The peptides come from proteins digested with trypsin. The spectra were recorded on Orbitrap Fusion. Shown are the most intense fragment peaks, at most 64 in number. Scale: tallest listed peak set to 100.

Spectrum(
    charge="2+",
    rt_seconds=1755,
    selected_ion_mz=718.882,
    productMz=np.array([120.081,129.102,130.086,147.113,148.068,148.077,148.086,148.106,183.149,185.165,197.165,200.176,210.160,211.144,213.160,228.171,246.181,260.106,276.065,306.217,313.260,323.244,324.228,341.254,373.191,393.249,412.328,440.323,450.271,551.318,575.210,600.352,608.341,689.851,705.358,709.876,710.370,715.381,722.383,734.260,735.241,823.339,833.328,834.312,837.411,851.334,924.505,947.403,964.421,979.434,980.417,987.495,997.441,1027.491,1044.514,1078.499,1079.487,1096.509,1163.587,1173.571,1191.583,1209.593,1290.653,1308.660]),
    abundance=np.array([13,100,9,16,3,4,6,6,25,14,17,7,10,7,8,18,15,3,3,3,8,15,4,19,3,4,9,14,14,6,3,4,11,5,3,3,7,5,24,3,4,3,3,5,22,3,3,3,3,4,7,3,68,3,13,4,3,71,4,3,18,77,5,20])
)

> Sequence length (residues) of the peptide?
Its length is 13 residues.

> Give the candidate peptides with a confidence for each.
#1 KVIVC(+57.02)DNGTGFVK, probability 99%

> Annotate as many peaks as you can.
y1-18 = 129.102, y11 = 1209.593, y10 = 1096.509, y9 = 997.441, y7 = 722.383, y8 = 837.411, y12 = 1308.660, b3 = 341.254, b2 = 228.171, b11 = 1191.583, y1 = 147.113, b3-18 = 323.244, y2 = 246.181, int. VI-28 = 185.165, y4 = 450.271, b4 = 440.323, immonium F = 120.081, b10 = 1044.514, y6 = 608.341, b2-18 = 210.160, a4 = 412.328, y1-17 = 130.086, int. VI = 213.160, a3 = 313.260, y9-17 = 980.417, b2-17 = 211.144, prec-17^2 = 710.370, a2 = 200.176, y5 = 551.318, b6 = 715.381, b12 = 1290.653, y3 = 393.249, a11 = 1163.587, b3-17 = 324.228, y10-18 = 1078.499, b5 = 600.352, y9-18 = 979.434, int. VC(+57.02) = 260.106, prec-18^2 = 709.876, y10-17 = 1079.487, int. C(+57.02)D = 276.065, b11-18 = 1173.571, y7-17 = 705.358, b9 = 987.495, int. IVC(+57.02) = 373.191, b10-17 = 1027.491

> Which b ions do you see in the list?
b2, b3, b4, b5, b6, b9, b10, b11 and b12.

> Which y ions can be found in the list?
y1, y2, y3, y4, y5, y6, y7, y8, y9, y10, y11 and y12.